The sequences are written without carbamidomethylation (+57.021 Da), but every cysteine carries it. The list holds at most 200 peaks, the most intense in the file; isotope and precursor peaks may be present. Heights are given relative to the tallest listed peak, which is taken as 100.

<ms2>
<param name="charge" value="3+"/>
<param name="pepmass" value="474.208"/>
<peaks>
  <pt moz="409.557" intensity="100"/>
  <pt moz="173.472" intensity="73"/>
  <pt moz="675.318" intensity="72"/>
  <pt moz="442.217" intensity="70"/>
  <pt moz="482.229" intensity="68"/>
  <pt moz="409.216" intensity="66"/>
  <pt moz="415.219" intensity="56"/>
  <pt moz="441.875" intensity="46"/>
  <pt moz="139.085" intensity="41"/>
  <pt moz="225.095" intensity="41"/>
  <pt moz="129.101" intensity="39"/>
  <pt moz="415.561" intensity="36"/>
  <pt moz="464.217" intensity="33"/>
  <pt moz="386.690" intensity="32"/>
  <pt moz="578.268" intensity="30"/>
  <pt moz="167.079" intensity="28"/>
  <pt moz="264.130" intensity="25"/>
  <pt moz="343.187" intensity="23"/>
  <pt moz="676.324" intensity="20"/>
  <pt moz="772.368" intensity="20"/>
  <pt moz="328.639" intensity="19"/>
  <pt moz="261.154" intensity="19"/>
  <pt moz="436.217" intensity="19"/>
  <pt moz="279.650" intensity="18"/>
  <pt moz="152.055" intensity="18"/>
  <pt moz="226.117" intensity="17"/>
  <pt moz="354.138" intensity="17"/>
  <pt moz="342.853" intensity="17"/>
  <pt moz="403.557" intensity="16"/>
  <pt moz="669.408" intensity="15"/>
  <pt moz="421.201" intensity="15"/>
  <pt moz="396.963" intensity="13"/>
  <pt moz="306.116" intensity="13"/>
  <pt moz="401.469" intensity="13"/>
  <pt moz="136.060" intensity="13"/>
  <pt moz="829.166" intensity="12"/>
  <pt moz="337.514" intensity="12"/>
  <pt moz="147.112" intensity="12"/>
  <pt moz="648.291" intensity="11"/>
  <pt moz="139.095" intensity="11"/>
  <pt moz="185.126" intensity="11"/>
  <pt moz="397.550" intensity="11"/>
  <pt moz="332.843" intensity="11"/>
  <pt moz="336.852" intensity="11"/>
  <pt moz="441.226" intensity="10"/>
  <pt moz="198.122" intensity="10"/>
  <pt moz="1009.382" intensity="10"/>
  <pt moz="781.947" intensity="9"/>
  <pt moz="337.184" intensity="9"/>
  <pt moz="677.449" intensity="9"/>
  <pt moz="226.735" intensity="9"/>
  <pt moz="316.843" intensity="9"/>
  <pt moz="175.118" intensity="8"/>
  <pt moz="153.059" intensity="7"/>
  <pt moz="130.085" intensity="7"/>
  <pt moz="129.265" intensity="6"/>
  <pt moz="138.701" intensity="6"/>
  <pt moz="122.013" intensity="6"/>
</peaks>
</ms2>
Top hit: HSEKS[Phospho]PPSTENK
How sure: very high
PTMs: phosphorylation on S5; Monoisotopic mass: 1419.6031 Da; Cleavages seen: 8 of 11; Protein match: UPF0547 protein C16orf87 (C16orf87, Q6PH81); Protein positions: 46-57; Protein's organism: Homo sapiens; Measured neutral mass: 1419.602 Da
Annotation:
129.10  y_1-H2O
130.09  y_1-NH3
147.11  y_1
225.10  b_2
261.15  y_2
354.14  b_3
386.69  y_7 2+
421.20  y_8-H3PO4 2+
464.22  b_4-H2O
482.23  b_4
578.27  y_5
648.29  b_6-H3PO4
675.32  y_6
676.32  y_6 iso1
772.37  y_7

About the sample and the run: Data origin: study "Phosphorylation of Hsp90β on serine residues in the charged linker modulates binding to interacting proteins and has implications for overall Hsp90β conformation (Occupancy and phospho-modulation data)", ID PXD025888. Source organism: Homo sapiens. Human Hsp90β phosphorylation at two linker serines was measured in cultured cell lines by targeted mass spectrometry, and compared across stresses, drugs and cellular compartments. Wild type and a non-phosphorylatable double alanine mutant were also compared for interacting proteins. Recorded on Orbitrap Fusion.